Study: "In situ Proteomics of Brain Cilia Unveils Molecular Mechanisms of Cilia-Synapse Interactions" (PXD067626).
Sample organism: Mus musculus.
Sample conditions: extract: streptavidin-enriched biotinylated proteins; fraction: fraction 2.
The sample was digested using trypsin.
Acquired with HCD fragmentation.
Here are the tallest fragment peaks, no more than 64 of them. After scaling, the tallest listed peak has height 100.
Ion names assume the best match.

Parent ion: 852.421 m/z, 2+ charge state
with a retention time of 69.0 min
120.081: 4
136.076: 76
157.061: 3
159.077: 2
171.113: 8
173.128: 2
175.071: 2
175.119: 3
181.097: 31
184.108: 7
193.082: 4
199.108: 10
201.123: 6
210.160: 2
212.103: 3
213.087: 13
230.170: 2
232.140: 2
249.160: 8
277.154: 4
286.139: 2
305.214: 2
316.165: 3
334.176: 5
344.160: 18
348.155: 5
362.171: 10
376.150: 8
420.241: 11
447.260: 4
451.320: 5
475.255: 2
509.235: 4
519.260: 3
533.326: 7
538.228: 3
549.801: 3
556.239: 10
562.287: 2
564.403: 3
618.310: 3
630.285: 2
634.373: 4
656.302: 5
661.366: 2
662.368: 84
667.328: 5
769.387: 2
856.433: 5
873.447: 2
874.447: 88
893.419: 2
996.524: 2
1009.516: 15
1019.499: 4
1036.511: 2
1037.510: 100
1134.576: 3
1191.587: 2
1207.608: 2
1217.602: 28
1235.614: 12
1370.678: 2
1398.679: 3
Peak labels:
m/z 1037.51: b6
m/z 874.45: b5
m/z 662.37: b3
m/z 136.08: imm Y
m/z 181.10: int(PT-H2O)
m/z 1217.60: b8-H2O
m/z 344.16: int(YPT-H2O)
m/z 1009.52: a6
m/z 213.09: int(PD)
m/z 1235.61: b8
m/z 420.24: b1
m/z 362.17: int(YPT)
m/z 199.11: int(PT)
m/z 171.11: int(PT-CO)
m/z 249.16: int(YL-CO)
m/z 376.15: int(PDY)
m/z 533.33: b2
m/z 201.12: int(LS)
m/z 667.33: y6
m/z 856.43: b5-H2O
m/z 277.15: int(YL)
m/z 634.37: a3
m/z 1019.50: b6-H2O
m/z 193.08: y2
m/z 1398.68: b9
m/z 475.26: int(PTYL)
m/z 305.21: tag ion
m/z 562.29: int(PTYLS)
m/z 175.07: y2-H2O
m/z 1370.68: a9
m/z 173.13: int(LS-CO)
Call: (tmtpro)-DLEPDYPTYLSS [very high]
PTMs: a TMTpro tag on the N-terminus; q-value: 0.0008; Protein match: Protein piccolo (Pclo, Q9QYX7); Neutral mass: 1702.827 Da; Peptide ends: one end was not made by the enzyme; Residues the ladder does not order: P4-D5, P7-T8